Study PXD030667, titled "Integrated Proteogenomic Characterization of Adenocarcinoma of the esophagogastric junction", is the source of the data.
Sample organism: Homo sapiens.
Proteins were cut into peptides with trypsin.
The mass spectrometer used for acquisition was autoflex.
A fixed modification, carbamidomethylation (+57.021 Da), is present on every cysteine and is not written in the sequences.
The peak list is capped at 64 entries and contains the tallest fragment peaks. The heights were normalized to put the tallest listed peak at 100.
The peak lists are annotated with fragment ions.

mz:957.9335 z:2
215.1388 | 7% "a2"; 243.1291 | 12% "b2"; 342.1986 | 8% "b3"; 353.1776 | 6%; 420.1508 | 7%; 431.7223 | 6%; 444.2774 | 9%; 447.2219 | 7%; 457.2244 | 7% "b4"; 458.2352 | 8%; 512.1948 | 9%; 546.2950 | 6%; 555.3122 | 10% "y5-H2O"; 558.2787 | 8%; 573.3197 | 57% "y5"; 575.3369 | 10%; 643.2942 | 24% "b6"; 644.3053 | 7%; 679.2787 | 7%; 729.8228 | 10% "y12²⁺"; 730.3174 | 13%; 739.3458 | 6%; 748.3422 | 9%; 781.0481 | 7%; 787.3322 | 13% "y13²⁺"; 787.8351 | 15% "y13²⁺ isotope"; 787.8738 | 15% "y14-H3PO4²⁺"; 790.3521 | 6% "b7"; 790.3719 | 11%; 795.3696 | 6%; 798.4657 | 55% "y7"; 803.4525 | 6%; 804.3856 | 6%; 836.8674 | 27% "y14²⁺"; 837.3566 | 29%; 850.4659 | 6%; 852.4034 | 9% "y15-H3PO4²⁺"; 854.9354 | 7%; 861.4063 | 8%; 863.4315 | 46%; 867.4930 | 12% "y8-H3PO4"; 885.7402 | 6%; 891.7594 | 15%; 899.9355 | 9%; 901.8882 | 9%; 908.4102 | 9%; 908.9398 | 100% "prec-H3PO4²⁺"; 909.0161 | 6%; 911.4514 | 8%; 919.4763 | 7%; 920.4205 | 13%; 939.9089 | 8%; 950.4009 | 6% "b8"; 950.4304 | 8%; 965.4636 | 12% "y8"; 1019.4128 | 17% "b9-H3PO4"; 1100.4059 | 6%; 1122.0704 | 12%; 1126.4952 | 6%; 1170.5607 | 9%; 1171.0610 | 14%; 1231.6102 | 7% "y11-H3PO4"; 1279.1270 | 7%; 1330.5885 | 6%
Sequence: IEVDEGFCS[+79.9663]PKPSEIK (prob. 0.99)
Mods: phosphorylation on S9
Formula: C80H128N19O31PS
Monoisotopic mass: 1913.8482 Da
Precursor error: +2.2 ppm
Backbone bonds with an ion: 8 of 15
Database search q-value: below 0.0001
Protein match: Mediator of RNA polymerase II transcription subunit 13 (MED13, Q9UHV7)
Location: 882-897
Taxon: Homo sapiens
Measured neutral mass: 1913.852 Da
Residues the ladder does not order: I1-E2, E5-G6, P10-K11, P12-K16